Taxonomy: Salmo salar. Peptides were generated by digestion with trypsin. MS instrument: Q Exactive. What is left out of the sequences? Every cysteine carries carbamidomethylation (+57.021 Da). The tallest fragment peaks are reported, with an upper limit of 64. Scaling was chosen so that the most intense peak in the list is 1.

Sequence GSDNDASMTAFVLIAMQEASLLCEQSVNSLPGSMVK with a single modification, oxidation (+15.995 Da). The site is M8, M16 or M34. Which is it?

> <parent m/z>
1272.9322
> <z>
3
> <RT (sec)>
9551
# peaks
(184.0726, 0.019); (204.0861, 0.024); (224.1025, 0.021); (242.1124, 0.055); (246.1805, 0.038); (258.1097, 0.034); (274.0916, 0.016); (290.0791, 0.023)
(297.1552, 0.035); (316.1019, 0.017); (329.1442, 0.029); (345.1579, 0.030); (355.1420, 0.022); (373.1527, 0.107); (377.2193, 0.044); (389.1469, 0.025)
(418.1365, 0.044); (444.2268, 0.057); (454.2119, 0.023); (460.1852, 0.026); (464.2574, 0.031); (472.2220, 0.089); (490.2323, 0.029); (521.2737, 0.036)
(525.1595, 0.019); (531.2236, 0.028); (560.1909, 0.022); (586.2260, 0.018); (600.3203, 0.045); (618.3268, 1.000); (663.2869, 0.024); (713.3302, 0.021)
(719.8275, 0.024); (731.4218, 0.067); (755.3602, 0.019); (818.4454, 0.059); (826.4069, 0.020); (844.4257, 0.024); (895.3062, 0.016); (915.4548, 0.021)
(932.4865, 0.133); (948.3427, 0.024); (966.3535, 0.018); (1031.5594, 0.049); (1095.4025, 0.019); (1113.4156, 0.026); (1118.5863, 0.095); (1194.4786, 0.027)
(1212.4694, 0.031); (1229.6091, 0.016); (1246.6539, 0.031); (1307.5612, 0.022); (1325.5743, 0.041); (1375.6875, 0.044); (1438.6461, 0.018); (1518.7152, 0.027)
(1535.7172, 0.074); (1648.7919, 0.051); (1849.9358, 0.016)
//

ion(s): b(11) at 1113.4156, b(12) at 1212.4694 and b(13) at 1325.5743 | fits: M8 | does not fit: M16. The site that agrees with y(6) at 618.3268, y(9) at 932.4865 and y(11) at 1118.5863 is M8 and not M34. It sits on M8: GSDNDASM[Oxidation]TAFVLIAMQEASLLCEQSVNSLPGSMVK.

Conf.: almost certain
Annotation: {"224.1025": "internal PGS-H2O", "242.1124": "internal PGS", "246.1805": "y(2)", "258.1097": "internal QE", "290.0791": "internal CE", "329.1442": "internal QEA", "373.1527": "internal PGSM", "377.2193": "y(3)", "389.1469": "internal MQE", "418.1365": "internal CEQ", "444.2268": "internal IAMQ", "460.1852": "internal AMQE", "464.2574": "y(4)", "472.2220": "internal PGSMV", "521.2737": "y(5)", "531.2236": "internal LCEQ", "560.1909": "b(6)", "600.3203": "y(6)-H2O", "618.3268": "y(6)", "731.4218": "y(7)", "818.4454": "y(8)", "895.3062": "b(9)", "915.4548": "y(9)-NH3", "932.4865": "y(9)", "948.3427": "b(10)-H2O", "966.3535": "b(10)", "1031.5594": "y(10)", "1095.4025": "b(11)-H2O", "1113.4156": "b(11)", "1118.5863": "y(11)", "1194.4786": "b(12)-H2O", "1212.4694": "b(12)", "1229.6091": "y(12)-NH3", "1246.6539": "y(12)", "1307.5612": "b(13)-H2O", "1325.5743": "b(13)", "1375.6875": "y(13)", "1438.6461": "b(14)", "1518.7152": "y(14)-NH3", "1535.7172": "y(14)", "1648.7919": "y(15)"}